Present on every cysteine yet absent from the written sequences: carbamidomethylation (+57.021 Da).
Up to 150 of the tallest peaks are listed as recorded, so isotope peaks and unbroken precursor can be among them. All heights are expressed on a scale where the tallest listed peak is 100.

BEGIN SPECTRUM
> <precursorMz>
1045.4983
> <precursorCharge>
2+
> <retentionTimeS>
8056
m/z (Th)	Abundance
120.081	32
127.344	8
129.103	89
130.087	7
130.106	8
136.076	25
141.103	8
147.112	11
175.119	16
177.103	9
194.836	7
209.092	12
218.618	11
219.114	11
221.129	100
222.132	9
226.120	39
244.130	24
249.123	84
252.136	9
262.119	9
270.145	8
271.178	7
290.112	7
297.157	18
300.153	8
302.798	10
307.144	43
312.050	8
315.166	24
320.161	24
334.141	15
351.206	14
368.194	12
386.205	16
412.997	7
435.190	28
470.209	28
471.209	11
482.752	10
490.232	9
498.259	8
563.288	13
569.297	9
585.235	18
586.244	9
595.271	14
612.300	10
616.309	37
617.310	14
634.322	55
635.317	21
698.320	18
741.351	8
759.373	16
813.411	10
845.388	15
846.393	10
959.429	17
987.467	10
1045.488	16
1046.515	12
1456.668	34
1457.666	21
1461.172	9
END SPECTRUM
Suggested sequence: TFADKAPATVENFLDYCK
Chance of being right: 99%
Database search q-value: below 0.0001
From protein: Peptidyl-prolyl cis-trans isomerase (ppiB, B4F1M7)
Location: 15-32
Taxon: Proteus mirabilis
Order not shown by the fragments: T1-F2, P7-E11
Interpreted peaks:
221.129	a2
129.103	y1-H2O
249.123	b2
634.322	b6
307.144	y2
616.309	b6-H2O
1456.668	y12
120.081	imm F
435.190	b4
470.209	y3
136.076	imm Y
320.161	b3
244.130	internal DK
315.166	internal ADK
1457.666	y12 M+1
585.235	y4
698.320	y5
959.429	y7
386.205	internal ADKA
334.141	internal FAD
845.388	y6
617.310	b6-H2O M+1
563.288	b5
147.112	y1
471.209	y3 M+1
219.114	internal FA
612.300	internal PATVEN
846.393	y6 M+1
262.119	internal NF
252.136	internal PAT-H2O
222.132	a2 M+1
490.232	internal VENF
130.106	y1-H2O M+1
270.145	internal PAT
498.259	internal PATVE
130.087	y1-NH3

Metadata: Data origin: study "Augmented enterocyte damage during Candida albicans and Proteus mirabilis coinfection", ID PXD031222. The study covers Candida albicans and Proteus mirabilis HI4320. Digestion enzyme: trypsin. Spectra were acquired on Q Exactive HF.